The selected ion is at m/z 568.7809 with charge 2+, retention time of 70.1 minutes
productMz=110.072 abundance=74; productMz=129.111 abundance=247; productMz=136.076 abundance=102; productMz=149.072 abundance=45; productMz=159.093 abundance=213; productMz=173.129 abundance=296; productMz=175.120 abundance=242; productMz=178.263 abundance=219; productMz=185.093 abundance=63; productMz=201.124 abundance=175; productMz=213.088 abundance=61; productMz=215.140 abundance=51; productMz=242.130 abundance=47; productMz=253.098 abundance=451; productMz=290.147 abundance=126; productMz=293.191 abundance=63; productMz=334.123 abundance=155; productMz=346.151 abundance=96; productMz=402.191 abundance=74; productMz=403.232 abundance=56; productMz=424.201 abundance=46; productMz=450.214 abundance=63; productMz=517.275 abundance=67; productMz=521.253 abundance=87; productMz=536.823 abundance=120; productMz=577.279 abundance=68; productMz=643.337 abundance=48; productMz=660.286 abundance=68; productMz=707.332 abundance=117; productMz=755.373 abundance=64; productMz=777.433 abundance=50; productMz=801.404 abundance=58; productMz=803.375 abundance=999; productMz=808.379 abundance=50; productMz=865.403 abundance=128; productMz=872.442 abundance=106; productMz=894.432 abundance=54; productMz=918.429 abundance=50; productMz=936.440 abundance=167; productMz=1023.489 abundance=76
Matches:
1. SLAGTWAM[Oxidation]QR: almost certain
Molecular formula: C48H77N15O15S | Calculated mass: 1135.5444 Da | Error: +2.5 ppm | Backbone bonds with an ion: 7 of 9 | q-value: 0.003 | Species: Rhizobium etli | Observed mass: 1135.547 Da
Peak labels: Imm-W (159.093), a2 (173.129), y1 (175.120), b2 (201.124), y7-18(2+) (424.201), y3 (450.214), y4 (521.253), y5-64 (643.337), y5 (707.332), y7-64 (801.404), y6 (808.379), y7 (865.403), y8-64 (872.442), y8-18 (918.429), y8 (936.440)

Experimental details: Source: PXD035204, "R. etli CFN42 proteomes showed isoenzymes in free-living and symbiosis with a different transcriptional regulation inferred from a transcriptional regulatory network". Organism: Rhizobium etli CFN 42. Sample conditions: strain: CFN42; material: bacteroids from root nodules; setting: symbiosis with Phaseolus vulgaris; time: 18 days post-inoculation. For digestion, trypsin was used. Note that the data were acquired on LTQ with HCD fragmentation.